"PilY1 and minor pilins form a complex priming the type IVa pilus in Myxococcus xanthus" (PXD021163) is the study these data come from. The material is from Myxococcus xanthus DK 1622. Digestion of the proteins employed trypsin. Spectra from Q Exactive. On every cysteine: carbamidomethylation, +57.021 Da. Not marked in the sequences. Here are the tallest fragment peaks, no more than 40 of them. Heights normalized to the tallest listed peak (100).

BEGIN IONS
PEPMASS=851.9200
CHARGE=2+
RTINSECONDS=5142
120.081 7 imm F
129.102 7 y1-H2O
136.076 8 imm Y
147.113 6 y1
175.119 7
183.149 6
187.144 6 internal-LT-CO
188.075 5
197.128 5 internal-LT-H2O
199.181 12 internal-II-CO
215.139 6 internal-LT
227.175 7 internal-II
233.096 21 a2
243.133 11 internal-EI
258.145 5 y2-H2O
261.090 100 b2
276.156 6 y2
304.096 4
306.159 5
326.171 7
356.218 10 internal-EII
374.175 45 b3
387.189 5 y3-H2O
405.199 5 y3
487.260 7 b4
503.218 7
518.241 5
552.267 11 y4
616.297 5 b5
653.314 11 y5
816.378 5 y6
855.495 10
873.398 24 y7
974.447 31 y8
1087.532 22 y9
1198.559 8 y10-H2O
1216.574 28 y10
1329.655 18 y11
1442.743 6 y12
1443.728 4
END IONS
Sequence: MEIIELTGYTFEEK - secure, 99%
Calculated monoisotopic mass: 1701.8171 Da
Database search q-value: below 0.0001
Neutral mass: 1701.825 Da
Order not fixed by the main ion series: M1-E2